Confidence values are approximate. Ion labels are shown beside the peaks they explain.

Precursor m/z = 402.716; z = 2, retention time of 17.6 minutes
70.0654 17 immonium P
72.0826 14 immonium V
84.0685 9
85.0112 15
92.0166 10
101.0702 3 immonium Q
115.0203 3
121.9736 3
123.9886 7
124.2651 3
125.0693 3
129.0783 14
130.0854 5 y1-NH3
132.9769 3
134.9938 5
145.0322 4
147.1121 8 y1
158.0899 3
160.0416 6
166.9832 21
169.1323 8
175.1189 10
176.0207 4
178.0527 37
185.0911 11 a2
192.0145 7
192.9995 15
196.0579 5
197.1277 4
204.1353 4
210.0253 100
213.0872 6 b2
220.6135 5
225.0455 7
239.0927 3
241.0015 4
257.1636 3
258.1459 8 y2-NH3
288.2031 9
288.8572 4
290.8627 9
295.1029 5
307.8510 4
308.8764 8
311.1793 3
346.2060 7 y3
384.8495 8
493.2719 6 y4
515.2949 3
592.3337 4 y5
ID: DPVFAQK
Assignment confidence: strong
Elemental formula: C37H57N9O11
Calculated mass: 803.4178 Da
Bond coverage: 4 of 6
Protein: PTS system glucose-specific EIICBA component (exp5, P35595)
Protein's organism: Streptococcus pneumoniae

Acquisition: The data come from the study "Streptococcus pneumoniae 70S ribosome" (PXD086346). Sample source (organism): Streptococcus pneumoniae TIGR4. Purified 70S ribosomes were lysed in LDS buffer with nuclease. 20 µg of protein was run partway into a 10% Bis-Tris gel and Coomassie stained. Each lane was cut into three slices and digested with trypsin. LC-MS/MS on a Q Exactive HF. Recorded for this sample: strain: TIGR4; material: purified 70S ribosome; genotype: wild type; extract: in-gel trypsin digest, three gel slices. The enzyme used for digestion was trypsin. The experiment used Q Exactive HF as its mass spectrometer.